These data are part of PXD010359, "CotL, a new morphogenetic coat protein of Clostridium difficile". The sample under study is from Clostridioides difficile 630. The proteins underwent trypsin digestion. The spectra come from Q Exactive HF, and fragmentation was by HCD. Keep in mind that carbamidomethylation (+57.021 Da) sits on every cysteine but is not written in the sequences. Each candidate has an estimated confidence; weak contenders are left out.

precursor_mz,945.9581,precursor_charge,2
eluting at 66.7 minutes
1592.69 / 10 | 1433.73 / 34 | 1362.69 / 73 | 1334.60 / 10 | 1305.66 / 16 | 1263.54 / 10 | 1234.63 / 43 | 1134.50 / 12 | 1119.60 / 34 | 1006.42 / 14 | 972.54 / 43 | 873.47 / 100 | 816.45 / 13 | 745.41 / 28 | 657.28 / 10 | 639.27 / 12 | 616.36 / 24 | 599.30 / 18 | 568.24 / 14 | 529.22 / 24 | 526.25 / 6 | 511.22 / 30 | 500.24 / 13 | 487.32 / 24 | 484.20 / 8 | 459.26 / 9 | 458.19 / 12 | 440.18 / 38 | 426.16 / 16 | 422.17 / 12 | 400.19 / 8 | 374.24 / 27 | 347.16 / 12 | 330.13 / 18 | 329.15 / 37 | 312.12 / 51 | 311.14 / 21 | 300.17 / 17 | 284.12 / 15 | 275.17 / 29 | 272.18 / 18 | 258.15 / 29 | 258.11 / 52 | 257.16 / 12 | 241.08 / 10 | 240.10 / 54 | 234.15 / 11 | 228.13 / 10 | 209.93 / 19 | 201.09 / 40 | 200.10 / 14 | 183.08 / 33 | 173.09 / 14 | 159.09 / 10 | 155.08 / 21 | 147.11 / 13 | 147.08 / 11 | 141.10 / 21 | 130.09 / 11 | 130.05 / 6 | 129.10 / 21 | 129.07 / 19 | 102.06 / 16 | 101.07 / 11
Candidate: EAEQAGADFVGAEELVQK, probability 0.99
Calculated monoisotopic mass: 1889.9007 Da | Matched intensity: 78% | Bonds covered: 16 of 17 | Organism: Clostridioides difficile | Residues whose order the peaks leave open: E1-A2
Interpreted peaks:
Imm-Q 101.07
a(1) 102.06
int(AG) 129.07
y(1)-H2O 129.10
y(1)-NH3 130.09
y(1) 147.11
a(2) 173.09
b(2)-H2O 183.08
int(QA) 200.10
b(2) 201.09
int(VQ) 228.13
int(EQ-H2O) 240.10
y(2)-H2O 257.16
int(EQ) 258.11
y(2)-NH3 258.15
y(2) 275.17
int(AEQ-H2O) 311.14
b(3)-H2O 312.12
int(AEQ) 329.15
b(3) 330.13
y(3) 374.24
int(AEQA) 400.19
b(4)-H2O 440.18
b(4) 458.19
y(4) 487.32
b(5)-H2O 511.22
b(5) 529.22
b(6)-H2O 568.24
y(5) 616.36
b(7)-H2O 639.27
b(7) 657.28
y(6) 745.41
y(7) 816.45
y(8) 873.47
y(9) 972.54
y(10) 1119.60
y(11) 1234.63
y(12) 1305.66
y(13) 1362.69
y(14) 1433.73